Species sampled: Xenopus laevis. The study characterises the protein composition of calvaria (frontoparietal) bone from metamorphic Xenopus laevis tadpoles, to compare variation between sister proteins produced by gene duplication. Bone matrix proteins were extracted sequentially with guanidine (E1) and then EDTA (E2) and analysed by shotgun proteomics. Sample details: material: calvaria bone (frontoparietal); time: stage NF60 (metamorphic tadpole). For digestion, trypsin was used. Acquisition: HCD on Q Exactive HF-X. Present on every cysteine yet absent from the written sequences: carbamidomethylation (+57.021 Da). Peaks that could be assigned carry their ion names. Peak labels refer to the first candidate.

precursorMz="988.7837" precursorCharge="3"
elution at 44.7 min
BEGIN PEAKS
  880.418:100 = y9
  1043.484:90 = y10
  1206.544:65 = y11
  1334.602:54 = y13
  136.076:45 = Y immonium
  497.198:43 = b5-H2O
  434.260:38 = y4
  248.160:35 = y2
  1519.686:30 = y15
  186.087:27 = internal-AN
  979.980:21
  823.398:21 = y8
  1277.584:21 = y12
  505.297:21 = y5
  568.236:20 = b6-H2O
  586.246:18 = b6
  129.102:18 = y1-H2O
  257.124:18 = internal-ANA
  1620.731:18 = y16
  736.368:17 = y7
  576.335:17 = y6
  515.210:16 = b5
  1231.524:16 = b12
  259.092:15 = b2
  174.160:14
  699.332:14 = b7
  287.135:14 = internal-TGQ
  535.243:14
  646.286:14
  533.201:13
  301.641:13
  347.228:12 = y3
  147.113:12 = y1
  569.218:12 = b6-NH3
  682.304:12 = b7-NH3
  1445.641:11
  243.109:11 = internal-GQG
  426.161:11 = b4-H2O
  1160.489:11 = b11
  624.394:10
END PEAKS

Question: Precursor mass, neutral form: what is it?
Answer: (m/z − 1.00728) × 3 = 2963.329 Da.

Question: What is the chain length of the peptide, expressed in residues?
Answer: Number of residues: 29.

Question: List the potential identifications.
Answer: EEANAALDSCVALTGQGAYYGSCAASVTK, probability 0.99